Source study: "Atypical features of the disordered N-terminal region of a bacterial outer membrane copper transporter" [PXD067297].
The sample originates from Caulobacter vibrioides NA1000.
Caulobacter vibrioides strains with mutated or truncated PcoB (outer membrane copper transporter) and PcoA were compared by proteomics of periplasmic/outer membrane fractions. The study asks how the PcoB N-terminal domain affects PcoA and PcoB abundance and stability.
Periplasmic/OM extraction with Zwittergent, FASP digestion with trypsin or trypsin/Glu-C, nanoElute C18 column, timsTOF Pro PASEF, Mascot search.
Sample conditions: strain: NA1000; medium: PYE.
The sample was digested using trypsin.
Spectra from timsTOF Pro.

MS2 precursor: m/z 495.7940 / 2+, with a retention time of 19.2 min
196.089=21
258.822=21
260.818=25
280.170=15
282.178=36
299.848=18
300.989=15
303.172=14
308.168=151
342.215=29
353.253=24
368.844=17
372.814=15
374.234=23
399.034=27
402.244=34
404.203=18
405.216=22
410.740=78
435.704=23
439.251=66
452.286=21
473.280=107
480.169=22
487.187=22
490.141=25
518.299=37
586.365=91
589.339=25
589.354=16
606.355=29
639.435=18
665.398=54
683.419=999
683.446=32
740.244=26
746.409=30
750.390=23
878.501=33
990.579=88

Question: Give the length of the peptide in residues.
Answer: It has 10 residues.

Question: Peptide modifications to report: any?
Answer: No, nothing to report.

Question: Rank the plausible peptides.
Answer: IGHPIAVAGR
P(correct): 99%

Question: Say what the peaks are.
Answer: a3+ at 280.17, internal PIA at 282.18, y3+ at 303.17, b3+ at 308.17, y7++ at 342.22, y4+ at 402.24, b4+ at 405.22, y8++ at 410.74, y9++ at 439.25, internal PIAVA at 452.29, y5+ at 473.28, b5+ at 518.30, y6+ at 586.37, b6+ at 589.34, y7+ at 683.42, precursor+ at 990.58

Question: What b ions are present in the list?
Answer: b3, b4, b5 and b6.